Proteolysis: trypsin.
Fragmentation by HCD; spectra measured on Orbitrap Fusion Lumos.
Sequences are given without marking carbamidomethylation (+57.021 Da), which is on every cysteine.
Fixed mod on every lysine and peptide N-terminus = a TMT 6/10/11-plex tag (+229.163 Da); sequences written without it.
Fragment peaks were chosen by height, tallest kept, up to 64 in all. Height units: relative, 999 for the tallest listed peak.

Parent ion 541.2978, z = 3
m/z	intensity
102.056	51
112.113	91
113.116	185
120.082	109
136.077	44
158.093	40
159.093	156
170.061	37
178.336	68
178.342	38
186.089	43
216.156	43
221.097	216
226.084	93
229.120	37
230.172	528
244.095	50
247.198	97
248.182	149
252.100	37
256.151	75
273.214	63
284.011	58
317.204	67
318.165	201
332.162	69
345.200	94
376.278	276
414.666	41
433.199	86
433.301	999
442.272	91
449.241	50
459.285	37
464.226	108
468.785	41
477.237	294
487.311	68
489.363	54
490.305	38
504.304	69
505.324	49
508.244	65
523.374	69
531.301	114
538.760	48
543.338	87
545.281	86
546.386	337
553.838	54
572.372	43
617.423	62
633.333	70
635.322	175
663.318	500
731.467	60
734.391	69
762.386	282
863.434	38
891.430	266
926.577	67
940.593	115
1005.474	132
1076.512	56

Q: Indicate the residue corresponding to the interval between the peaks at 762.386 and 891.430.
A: The spacing of 129.044 matches glutamate (E), whose residue mass is 129.043.

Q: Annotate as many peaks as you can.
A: 102.056 is imm(E), 158.093 is int(NA-CO), 159.093 is imm(W), 186.089 is int(NA), 226.084 is int(EN-H2O), 229.120 is int(VE), 230.172 is tag ion, 244.095 is int(EN), 317.204 is b1, 376.278 is y1, 433.301 is y2, 449.241 is a2, 477.237 is b2, 546.386 is y3, 617.423 is y4, 635.322 is a3, 663.318 is b3, 731.467 is y5, 734.391 is a4, 762.386 is b4, 863.434 is a5, 891.430 is b5, 1005.474 is b6, 1076.512 is b7

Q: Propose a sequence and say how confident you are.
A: SCWVENAIGK (prob. 0.99)

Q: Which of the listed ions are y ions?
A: y1, y2, y3, y4 and y5.

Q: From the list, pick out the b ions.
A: b1, b2, b3, b4, b5, b6 and b7.